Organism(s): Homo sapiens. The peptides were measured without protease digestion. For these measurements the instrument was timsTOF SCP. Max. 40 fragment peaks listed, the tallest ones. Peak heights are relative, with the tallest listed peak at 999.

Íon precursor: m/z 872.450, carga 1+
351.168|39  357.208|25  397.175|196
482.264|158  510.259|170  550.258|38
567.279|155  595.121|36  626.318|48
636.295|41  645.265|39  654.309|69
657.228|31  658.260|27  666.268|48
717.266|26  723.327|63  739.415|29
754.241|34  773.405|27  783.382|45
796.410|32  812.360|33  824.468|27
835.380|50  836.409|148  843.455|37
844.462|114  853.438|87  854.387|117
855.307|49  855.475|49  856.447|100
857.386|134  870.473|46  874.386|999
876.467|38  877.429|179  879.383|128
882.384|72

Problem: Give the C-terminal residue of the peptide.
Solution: Leucine or isoleucine [L/I].

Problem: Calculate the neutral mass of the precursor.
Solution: Result 871.443 Da; calc: (m/z − 1.00728) × 1.

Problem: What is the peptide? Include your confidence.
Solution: (-17.03)-QVADLGSSL
Conf.: 99%
Other possibilities: none

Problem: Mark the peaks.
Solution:
397.175: b4+
482.264: a5+
510.259: b5+
550.258: b6-NH3+
567.279: b6+
626.318: a7+
636.295: b7-H2O+
654.309: b7+
723.327: b8-H2O+

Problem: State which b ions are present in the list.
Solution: b4, b5, b6 and b7.

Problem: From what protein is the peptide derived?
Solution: Ubiquitin carboxyl-terminal hydrolase 9X (USP9X, Q93008), residues 1023 to 1031.

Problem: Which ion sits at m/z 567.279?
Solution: m/z 567.279 is assigned as b6+, that is, the first 6 residues (QVADLG), charge 1+.